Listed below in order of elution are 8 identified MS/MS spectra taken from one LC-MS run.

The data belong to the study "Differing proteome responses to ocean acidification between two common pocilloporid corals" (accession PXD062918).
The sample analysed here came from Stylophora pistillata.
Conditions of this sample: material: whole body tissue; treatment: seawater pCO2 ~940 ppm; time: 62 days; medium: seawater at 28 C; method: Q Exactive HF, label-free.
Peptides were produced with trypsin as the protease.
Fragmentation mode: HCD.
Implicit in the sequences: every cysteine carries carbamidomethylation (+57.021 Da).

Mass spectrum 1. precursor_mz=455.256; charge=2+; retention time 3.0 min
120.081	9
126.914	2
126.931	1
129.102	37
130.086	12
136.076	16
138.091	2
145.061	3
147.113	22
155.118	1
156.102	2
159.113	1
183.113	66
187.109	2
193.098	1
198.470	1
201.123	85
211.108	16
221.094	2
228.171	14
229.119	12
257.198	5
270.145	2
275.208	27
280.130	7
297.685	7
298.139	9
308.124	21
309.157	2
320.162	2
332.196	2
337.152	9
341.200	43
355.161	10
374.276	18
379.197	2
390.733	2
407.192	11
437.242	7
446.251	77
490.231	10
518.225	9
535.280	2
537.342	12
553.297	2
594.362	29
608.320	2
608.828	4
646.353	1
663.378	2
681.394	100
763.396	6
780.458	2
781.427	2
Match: EVSGYVKK
Estimated probability: 99%
Calculated mass: 908.4967 Da; Intensity explained: 82%; Bonds covered: 7 of 7; Protein: Elongation factor 1-alpha (eef1a, A0A2B4S5X0); Protein's organism: Stylophora pistillata; Neutral mass: 908.497 Da
Ions assigned: 129.102 is y1-H2O; 130.086 is y1-NH3; 136.076 is immonium Y; 145.061 is internal-SG; 147.113 is y1; 159.113 is internal-VS-CO; 187.109 is internal-VS; 193.098 is internal-GY-CO; 201.123 is a2; 211.108 is b2-H2O; 221.094 is internal-GY; 228.171 is internal-VK; 229.119 is b2; 257.198 is y2-H2O; 275.208 is y2; 297.685 is y5^2+; 298.139 is b3-H2O; 308.124 is internal-SGY; 320.162 is internal-GYV; 332.196 is y6-H2O^2+; 341.200 is y6^2+; 355.161 is b4-H2O; 374.276 is y3; 390.733 is y7^2+; 407.192 is internal-VSGY; 446.251 is parent-H2O^2+; 518.225 is b5-H2O; 537.342 is y4; 594.362 is y5; 663.378 is y6-H2O; 681.394 is y6; 763.396 is b7; 780.458 is y7

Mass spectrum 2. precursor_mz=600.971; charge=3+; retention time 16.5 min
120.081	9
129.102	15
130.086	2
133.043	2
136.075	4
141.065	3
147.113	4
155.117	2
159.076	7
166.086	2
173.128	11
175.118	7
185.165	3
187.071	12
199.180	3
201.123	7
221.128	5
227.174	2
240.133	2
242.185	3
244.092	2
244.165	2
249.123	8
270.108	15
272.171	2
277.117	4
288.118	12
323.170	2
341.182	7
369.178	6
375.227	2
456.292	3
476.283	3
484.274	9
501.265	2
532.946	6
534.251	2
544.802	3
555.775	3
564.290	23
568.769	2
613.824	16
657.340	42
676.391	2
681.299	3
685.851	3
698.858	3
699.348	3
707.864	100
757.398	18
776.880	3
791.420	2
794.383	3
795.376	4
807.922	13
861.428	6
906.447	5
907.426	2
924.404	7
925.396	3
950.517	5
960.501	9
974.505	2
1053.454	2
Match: GETVTSVCPSNGRPIAR
Estimated probability: 99%
Calculated mass: 1799.8948 Da; Intensity explained: 66%; Bonds covered: 9 of 16; Protein: aldehyde dehydrogenase (NAD(+)) (ALDH7A1, A0A2B4RR49); Protein's organism: Stylophora pistillata; Neutral mass: 1799.891 Da
Ions assigned: 133.043 is immonium C(cam); 159.076 is a2; 173.128 is internal-TV-CO; 175.118 is y1; 187.071 is b2; 201.123 is internal-TV; 270.108 is b3-H2O; 288.118 is b3; 369.178 is b4-H2O; 456.292 is y4; 484.274 is y9^2+; 555.775 is y10-NH3^2+; 564.290 is y10^2+; 613.824 is y11^2+; 657.340 is y12^2+; 698.858 is y13-H2O^2+; 699.348 is y13-NH3^2+; 707.864 is y13^2+; 757.398 is y14^2+; 807.922 is y15^2+; 950.517 is y9-NH3

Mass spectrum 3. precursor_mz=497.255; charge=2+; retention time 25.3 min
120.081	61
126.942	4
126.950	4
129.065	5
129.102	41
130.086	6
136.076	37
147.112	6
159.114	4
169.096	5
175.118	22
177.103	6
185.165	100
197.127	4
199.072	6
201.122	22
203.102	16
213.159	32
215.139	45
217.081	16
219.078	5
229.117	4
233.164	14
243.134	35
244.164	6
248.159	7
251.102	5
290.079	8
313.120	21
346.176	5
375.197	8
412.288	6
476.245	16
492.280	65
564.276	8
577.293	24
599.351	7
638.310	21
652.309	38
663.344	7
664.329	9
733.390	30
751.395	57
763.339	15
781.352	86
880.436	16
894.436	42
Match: VLECPFTK
Estimated probability: 90%
Calculated mass: 992.5001 Da; Intensity explained: 59%; Bonds covered: 6 of 7; Protein: Collagen triple helix repeat-containing protein 1 (CTHRC1, A0A2B4SBB8); Protein's organism: Stylophora pistillata; Neutral mass: 992.495 Da
Ions assigned: 120.081 is immonium F; 129.102 is y1-H2O; 130.086 is y1-NH3; 147.112 is y1; 185.165 is a2; 213.159 is b2; 215.139 is internal-LE-CO; 243.134 is internal-LE; 248.159 is y2; 290.079 is internal-EC; 346.176 is internal-PFT; 492.280 is y4; 652.309 is y5; 763.339 is y6-H2O; 781.352 is y6; 894.436 is y7

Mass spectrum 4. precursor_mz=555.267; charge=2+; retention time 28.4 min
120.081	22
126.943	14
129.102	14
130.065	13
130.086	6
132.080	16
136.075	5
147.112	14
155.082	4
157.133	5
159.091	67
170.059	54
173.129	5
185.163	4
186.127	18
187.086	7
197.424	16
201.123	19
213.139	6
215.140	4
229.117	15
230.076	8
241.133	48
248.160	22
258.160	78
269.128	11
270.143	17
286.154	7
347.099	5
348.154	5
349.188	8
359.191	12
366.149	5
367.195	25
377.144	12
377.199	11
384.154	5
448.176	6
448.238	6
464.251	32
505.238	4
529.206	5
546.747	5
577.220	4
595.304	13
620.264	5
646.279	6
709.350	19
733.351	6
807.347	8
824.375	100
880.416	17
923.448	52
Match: WVDNFAETK
Estimated probability: 99%
Calculated mass: 1108.5189 Da; Intensity explained: 54%; Bonds covered: 8 of 8; Protein: Failed axon connections-like (FAXC, A0A2B4RTU5); Protein's organism: Stylophora pistillata; Neutral mass: 1108.519 Da
Ions assigned: 120.081 is immonium F; 129.102 is y1-H2O; 130.086 is y1-NH3; 147.112 is y1; 159.091 is immonium W; 230.076 is internal-DN; 248.160 is y2; 258.160 is a2; 286.154 is b2; 348.154 is internal-FAE; 359.191 is y3-H2O; 377.144 is internal-DNF; 377.199 is y3; 448.238 is y4; 546.747 is parent-NH3^2+; 595.304 is y5; 709.350 is y6; 807.347 is y7-NH3; 824.375 is y7; 923.448 is y8

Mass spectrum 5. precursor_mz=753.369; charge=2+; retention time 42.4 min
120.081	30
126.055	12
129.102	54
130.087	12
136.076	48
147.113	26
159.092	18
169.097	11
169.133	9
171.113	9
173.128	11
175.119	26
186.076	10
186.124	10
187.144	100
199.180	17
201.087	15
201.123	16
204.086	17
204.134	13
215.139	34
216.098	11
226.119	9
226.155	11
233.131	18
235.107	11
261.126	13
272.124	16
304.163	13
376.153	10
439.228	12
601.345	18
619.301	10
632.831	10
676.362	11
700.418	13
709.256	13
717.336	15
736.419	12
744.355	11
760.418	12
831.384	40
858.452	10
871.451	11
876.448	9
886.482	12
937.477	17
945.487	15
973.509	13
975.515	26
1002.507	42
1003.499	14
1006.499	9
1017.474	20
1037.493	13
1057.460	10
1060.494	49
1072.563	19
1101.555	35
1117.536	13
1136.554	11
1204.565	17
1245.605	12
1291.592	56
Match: TISSDGPYFVYTR
Estimated probability: 99%
Calculated mass: 1504.7198 Da; Intensity explained: 33%; Bonds covered: 7 of 12; Protein: Retinal dehydrogenase 1 (ALDH1A1, A0A2B4RZJ7); Protein's organism: Stylophora pistillata; Neutral mass: 1504.723 Da
Ions assigned: 120.081 is immonium F; 136.076 is immonium Y; 175.119 is y1; 187.144 is a2; 215.139 is b2; 439.228 is y3; 744.355 is parent-H2O^2+; 945.487 is y7; 1002.507 is y8; 1117.536 is y9; 1204.565 is y10; 1291.592 is y11

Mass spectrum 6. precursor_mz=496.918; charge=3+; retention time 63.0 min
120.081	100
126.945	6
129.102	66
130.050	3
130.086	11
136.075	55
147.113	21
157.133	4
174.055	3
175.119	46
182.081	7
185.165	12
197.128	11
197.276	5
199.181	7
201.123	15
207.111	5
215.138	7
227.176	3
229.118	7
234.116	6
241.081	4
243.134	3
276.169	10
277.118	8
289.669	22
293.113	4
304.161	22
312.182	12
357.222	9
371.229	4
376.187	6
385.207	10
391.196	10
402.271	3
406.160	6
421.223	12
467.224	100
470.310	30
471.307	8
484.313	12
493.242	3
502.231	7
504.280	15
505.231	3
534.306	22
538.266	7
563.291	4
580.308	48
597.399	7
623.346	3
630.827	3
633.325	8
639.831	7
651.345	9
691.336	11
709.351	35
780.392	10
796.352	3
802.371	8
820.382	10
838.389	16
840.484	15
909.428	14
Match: FKDIFEEIYER
Estimated probability: 99%
Calculated mass: 1487.7296 Da; Intensity explained: 60%; Bonds covered: 9 of 10; Protein: Isocitrate dehydrogenase [NADP] (AWC38_SpisGene584, A0A2B4SUW9); Protein's organism: Stylophora pistillata; Neutral mass: 1487.732 Da
Ions assigned: 120.081 is immonium F; 136.075 is immonium Y; 175.119 is y1; 201.123 is internal-DI-CO; 215.138 is internal-EI-CO; 229.118 is internal-DI; 234.116 is y3^2+; 243.134 is internal-EI; 276.169 is b2; 277.118 is internal-FE; 293.113 is internal-YE; 304.161 is y2; 376.187 is internal-DIF; 391.196 is b3; 406.160 is internal-FEE; 467.224 is y3; 504.280 is b4; 505.231 is internal-DIFE; 580.308 is y4; 651.345 is b5; 691.336 is y5-H2O; 709.351 is y5; 780.392 is b6; 820.382 is y6-H2O; 838.389 is y6; 909.428 is b7

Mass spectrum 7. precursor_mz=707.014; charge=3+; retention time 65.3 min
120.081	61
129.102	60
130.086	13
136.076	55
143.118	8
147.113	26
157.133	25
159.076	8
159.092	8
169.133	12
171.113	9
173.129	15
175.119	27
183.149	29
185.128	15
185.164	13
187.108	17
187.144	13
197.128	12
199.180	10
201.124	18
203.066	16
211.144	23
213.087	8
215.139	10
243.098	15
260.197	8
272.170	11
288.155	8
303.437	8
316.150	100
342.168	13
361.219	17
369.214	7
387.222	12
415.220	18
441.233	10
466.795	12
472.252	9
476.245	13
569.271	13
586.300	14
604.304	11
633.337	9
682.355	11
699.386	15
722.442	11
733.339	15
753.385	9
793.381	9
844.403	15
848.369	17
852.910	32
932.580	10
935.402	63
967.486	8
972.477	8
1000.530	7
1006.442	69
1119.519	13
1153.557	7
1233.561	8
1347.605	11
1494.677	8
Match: SDLVPLFNNLASDEQDSVR
Estimated probability: 99%
Calculated mass: 2118.0229 Da; Intensity explained: 60%; Bonds covered: 15 of 18; Protein: Serine/threonine-protein phosphatase 2A 65 kDa regulatory subunit A alpha isoform (PPP2R1A, A0A2B4RGF0); Protein's organism: Stylophora pistillata; Neutral mass: 2118.020 Da
Ions assigned: 120.081 is immonium F; 157.133 is internal-LA-CO; 159.076 is internal-AS; 169.133 is internal-VP-CO; 175.119 is y1; 183.149 is internal-PL-CO; 185.128 is internal-LA; 187.108 is internal-SV; 197.128 is internal-VP; 203.066 is b2; 211.144 is internal-PL; 288.155 is a3; 316.150 is b3; 361.219 is y3; 387.222 is a4; 415.220 is b4; 472.252 is internal-PLFN; 476.245 is y4; 586.300 is y5-H2O; 604.304 is y5; 733.339 is y6; 844.403 is y15-NH3^2+; 848.369 is y7; 852.910 is y15^2+; 935.402 is y8; 1006.442 is y9; 1119.519 is y10; 1233.561 is y11; 1347.605 is y12; 1494.677 is y13

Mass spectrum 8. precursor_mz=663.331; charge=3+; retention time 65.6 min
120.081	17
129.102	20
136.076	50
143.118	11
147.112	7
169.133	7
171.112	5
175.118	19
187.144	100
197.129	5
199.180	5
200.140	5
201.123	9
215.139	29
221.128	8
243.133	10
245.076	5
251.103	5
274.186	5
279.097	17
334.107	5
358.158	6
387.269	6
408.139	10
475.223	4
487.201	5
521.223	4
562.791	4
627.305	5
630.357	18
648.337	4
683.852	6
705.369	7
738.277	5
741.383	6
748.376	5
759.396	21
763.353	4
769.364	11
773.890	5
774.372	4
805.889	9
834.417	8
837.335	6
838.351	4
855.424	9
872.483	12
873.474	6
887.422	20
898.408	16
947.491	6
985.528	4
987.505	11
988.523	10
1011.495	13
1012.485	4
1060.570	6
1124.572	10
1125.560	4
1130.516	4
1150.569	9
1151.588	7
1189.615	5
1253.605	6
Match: TLYDELELIEGM[Oxidation]KFDR
Estimated probability: 99%
Calculated mass: 1986.9608 Da; Intensity explained: 63%; Bonds covered: 10 of 15; Protein: 60 kDa heat shock protein, mitochondrial (HSPD1, A0A2B4SKV8); Protein's organism: Stylophora pistillata; Neutral mass: 1986.971 Da
Ions assigned: 120.081 is immonium F; 136.076 is immonium Y; 175.118 is y1; 187.144 is a2; 197.129 is b2-H2O; 215.139 is b2; 243.133 is internal-EL; 245.076 is internal-DE; 251.103 is internal-YD-CO; 279.097 is internal-YD; 358.158 is internal-DEL; 408.139 is internal-YDE; 475.223 is b4-H2O; 487.201 is internal-DELE; 521.223 is internal-LYDE; 562.791 is y9^2+; 627.305 is y10^2+; 683.852 is y11^2+; 705.369 is y6-CH4SO; 748.376 is y12^2+; 769.364 is y6; 773.890 is y13-CH4SO^2+; 805.889 is y13^2+; 855.424 is y14-CH4SO^2+; 887.422 is y14^2+; 898.408 is y7; 947.491 is y8-CH4SO; 1011.495 is y8; 1060.570 is y9-CH4SO; 1124.572 is y9; 1189.615 is y10-CH4SO; 1253.605 is y10
Looks chimeric with: ADM[Oxidation]FAEGVYDLENEIVR [z=3] - 274.186 is y2; 334.107 is b3; 387.269 is y3; 630.357 is y5; 738.277 is b7; 759.396 is y6; 872.483 is y7; 987.505 is y8; 1150.569 is y9